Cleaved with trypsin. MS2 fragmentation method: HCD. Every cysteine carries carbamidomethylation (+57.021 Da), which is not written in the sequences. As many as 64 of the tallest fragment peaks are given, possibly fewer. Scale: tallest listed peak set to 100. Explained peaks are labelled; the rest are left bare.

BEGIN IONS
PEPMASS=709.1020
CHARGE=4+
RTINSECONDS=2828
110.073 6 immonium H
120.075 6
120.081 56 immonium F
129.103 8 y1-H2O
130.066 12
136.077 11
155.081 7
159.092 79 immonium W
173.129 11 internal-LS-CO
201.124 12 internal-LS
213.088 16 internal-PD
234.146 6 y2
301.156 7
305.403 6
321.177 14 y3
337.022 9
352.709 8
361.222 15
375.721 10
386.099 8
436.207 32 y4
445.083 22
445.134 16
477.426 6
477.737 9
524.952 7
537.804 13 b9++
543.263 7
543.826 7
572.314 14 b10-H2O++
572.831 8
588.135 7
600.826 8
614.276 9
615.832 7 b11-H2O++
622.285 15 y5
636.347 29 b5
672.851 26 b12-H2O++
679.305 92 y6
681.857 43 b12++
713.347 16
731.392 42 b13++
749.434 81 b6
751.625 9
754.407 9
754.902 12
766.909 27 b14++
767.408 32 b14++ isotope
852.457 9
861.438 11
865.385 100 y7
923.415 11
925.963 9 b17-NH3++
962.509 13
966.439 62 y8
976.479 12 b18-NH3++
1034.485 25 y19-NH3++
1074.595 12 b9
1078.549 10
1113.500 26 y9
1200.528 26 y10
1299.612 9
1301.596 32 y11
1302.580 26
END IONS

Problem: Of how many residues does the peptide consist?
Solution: Peptide length = 25 residues.

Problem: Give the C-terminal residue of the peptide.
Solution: K (lysine).

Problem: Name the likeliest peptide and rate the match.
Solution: KHLQEIPDLSSNVATSFTWGWDSSK
P(correct): 0.99

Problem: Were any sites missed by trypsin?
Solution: missed=1; after K1.

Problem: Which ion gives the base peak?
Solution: m/z 865.385: y7, the last 7 residues (WGWDSSK), charge 1+.

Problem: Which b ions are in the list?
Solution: b5, b6, b9, b12, b13 and b14.